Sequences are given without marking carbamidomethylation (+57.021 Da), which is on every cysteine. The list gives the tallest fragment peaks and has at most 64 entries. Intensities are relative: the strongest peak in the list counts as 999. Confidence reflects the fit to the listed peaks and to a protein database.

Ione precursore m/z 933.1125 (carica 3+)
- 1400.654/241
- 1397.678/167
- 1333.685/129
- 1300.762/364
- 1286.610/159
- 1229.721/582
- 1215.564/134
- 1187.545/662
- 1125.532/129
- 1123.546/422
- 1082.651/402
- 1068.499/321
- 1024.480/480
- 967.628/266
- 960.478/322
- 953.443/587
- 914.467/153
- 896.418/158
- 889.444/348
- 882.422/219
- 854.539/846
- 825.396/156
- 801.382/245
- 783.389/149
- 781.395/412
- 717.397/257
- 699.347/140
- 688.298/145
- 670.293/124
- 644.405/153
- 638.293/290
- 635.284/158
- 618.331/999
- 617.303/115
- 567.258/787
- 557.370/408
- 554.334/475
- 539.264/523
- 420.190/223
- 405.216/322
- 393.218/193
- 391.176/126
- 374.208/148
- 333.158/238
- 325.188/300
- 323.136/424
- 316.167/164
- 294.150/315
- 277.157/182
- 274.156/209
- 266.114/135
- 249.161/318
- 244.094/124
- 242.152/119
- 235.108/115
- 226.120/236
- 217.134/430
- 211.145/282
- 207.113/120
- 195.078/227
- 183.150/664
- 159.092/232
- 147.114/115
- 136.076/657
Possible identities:
#1 YLQFCLGWFANPIYAGDYPQVM[+15.9949]K (99%)
Modifications: oxidation on M22 | Calculated mass: 2796.3080 Da | Share of listed intensity explained: 52% | Protein match: Lactase-like protein (LCTL, Q6UWM7) | Residues: 282-304 | Protein's organism: Homo sapiens | Stretches of unproven order: Y1-L2, F4-L6, P12-I13, P19-Q20
Fragment annotation: y1 = 147.114; y2 = 294.150; y3 = 393.218; y5 = 618.331; y6 = 781.395; y7 = 896.418; y8 = 953.443; y9 = 1024.480; y10 = 1187.545; y12 = 1397.678; y12++ = 699.347; b2 = 277.157; b3 = 405.216; b6 = 825.396; b7 = 882.422; b8 = 1068.499; b9 = 1215.564; b10 = 1286.610; b11 = 1400.654; y5-CH4SO = 554.334; y6-CH4SO = 717.397; y8-CH4SO = 889.444; y9-CH4SO = 960.478; y10-CH4SO = 1123.546; y12-CH4SO = 1333.685; a2 = 249.161; internal-AGD = 244.094; internal-NPI = 325.188; internal-FAN = 333.158; internal-PIY = 374.208; internal-GWF = 391.176; Y immonium = 136.076; W immonium = 159.092

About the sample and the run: Sample organism: Homo sapiens. The sample: material: lens fiber cells; extract: urea-insoluble fraction; lens region: outer nucleus. The peptides result from digestion with trypsin. These are HCD spectra acquired on Q Exactive.